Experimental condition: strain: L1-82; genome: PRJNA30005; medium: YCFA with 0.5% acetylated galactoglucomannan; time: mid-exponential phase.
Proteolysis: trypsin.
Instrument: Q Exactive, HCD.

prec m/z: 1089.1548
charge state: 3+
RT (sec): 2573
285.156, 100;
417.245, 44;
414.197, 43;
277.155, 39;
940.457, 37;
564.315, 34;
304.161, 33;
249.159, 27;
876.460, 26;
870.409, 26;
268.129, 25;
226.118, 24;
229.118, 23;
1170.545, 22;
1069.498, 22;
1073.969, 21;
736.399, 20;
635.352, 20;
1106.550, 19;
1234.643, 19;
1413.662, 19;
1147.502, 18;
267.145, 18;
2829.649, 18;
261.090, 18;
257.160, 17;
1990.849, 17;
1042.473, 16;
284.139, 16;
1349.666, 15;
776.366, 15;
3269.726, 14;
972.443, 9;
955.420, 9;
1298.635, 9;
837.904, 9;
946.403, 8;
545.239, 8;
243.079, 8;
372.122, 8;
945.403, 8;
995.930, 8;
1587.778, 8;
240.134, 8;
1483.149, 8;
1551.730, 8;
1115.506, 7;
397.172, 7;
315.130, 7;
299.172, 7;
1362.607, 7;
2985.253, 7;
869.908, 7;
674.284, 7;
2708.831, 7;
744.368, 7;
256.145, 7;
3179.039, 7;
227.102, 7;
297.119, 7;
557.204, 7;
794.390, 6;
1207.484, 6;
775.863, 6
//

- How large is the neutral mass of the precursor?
  M = (m/z − 1.00728) × 3 = 3264.443 Da.

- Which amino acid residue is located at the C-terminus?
  Arginine (R).

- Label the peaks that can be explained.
  304.161: y2+ +ER
417.245: y3+ +L
564.315: y4+ +F
635.352: y5+ +A
736.399: y6+ +T
940.457: y8+ +GM[Oxidation]
1069.498: y9+ +E
1170.545: y10+ +T
1298.635: y11+ +K
1413.662: y12+ +D
775.863: y13++ +H
869.908: y15++ +ST
945.403: y16++ +C[Trioxidation]
1990.849: y17+ +T
995.930: y17++
1073.969: y19++ +GV
1147.502: y20++ +F
285.156: b3+ +NAV
414.197: b4+ +E
545.239: b5+ +M
674.284: b6+ +E
972.443: b9+ +ANL
876.460: y8-CH4SO+
1106.550: y10-CH4SO+
1234.643: y11-CH4SO+
1349.666: y12-CH4SO+
1587.778: y14-CH4SO+
837.904: y15-CH4SO++
1115.506: y20-CH4SO++
267.145: b3-H2O+
268.129: b3-NH3+
397.172: b4-NH3+
955.420: b9-NH3+
257.160: a3+
229.118: internal VE
243.079: internal EM-H2O
261.090: internal EM
297.119: internal EAN-H2O
299.172: internal ANL
315.130: internal EAN

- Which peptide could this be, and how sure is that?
  1. NAVEMEANLFGVTC[Trioxidation]STHDKTEGM[Oxidation]TAFLER (prob. 0.90)

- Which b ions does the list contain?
  b3, b4, b5, b6 and b9.

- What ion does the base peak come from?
  m/z 285.156 is due to b3+, that is, the first 3 residues (NAV), charge 1+.

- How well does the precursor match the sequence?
  A theoretical m/z of 1089.1531 puts the error at +1.6 ppm.

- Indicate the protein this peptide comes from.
  short-chain-enoyl-CoA hydratase (crt, C7G753), residues 231 to 259.